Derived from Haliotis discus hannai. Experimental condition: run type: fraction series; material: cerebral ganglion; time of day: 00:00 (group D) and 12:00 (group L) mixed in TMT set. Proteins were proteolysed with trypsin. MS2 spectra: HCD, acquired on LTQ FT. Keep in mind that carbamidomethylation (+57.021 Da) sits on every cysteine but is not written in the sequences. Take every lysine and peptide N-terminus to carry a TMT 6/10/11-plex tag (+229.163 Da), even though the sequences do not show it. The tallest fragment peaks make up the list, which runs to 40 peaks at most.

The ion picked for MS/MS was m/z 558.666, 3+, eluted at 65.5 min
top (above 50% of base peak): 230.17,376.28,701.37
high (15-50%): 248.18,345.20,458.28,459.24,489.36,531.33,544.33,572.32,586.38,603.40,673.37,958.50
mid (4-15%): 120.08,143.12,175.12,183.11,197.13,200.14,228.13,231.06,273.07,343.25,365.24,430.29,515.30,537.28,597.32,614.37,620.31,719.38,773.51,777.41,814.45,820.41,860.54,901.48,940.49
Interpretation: DNLEISGLNLK, probability 0.99
Modifications: only the fixed ones
Observed mass: 1672.976 Da
Residues whose order the peaks leave open: none
Fragment ions:
200.14 int NL-CO
228.13 int NL
230.17 intact tag
345.20 b1
376.28 y1
459.24 b2
489.36 y2
544.33 a3
572.32 b3
586.38 y3-NH3
603.40 y3
673.37 a4
701.37 b4
773.51 y5
814.45 b5
860.54 y6
901.48 b6
940.49 b7-H2O
958.50 b7